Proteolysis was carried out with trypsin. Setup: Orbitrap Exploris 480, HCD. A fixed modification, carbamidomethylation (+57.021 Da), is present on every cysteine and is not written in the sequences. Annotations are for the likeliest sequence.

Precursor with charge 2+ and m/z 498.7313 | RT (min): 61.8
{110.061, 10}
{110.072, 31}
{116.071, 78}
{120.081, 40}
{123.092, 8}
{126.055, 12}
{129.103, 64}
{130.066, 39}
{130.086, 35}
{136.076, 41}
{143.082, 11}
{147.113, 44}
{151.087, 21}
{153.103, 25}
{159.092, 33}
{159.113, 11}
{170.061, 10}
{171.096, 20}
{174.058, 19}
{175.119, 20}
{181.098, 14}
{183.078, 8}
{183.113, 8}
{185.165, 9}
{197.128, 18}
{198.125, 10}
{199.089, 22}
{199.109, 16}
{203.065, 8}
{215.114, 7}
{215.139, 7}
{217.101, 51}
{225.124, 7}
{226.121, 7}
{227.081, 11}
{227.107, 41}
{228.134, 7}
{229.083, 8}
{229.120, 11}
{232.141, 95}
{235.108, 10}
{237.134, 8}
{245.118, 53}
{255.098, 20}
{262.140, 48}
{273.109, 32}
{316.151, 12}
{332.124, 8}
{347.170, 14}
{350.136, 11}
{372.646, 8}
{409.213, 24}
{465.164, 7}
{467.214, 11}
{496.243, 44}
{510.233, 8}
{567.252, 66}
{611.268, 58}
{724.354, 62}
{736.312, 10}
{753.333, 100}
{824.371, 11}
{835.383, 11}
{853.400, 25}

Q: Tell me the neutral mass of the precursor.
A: 995.448 Da. Working: subtract the proton mass 1.00728 from the m/z, then multiply by 2.

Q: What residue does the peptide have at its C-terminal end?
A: It is lysine (K).

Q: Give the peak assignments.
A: 116.07 a1 | 120.08 F immonium | 129.10 y1-H2O | 130.09 y1-NH3 | 147.11 y1 | 245.12 a2 | 255.10 b2-H2O | 262.14 y2 | 273.11 b2 | 316.15 internal IDS | 332.12 internal DSF-H2O | 350.14 internal DSF | 409.21 y3 | 465.16 internal DSFD | 496.24 y4 | 611.27 y5 | 724.35 y6 | 835.38 y7-H2O | 853.40 y7

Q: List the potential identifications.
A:
* [Acetyl]-TEIDSFDK (90%)

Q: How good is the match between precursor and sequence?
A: Computed m/z 498.7297, giving +3.3 ppm error.